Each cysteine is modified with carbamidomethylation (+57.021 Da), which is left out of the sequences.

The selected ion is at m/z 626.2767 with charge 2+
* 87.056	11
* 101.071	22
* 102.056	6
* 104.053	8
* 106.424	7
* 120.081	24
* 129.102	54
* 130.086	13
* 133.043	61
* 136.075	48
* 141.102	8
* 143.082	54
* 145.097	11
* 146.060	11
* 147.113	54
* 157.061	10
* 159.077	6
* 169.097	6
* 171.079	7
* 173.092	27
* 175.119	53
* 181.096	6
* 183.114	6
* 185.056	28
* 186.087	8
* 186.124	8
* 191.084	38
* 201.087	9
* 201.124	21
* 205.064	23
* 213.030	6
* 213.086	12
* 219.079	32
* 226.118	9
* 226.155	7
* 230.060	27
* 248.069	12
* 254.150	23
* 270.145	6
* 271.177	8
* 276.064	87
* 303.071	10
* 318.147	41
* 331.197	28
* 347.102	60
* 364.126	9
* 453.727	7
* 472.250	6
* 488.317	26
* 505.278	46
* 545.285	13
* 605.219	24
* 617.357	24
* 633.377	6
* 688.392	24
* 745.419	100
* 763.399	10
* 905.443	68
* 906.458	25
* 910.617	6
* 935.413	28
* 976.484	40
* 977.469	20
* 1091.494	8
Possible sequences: unknown

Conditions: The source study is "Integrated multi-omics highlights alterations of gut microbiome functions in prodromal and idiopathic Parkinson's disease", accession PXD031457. Multi-omics study (metagenomics, metatranscriptomics, metabolomics and metaproteomics) of fecal microbiomes from people with Parkinson's disease, people with idiopathic REM sleep behaviour disorder (a prodrome of Parkinson's disease) and healthy controls. These runs are label-free metaproteomics of stool samples, aimed at functional differences of the gut microbiome between the groups. Sample details: organism: human gut metagenome; material: feces; clinical group: idiopathic REM sleep behaviour disorder. Protease used: trypsin. Note that the instrument was Q Exactive HF.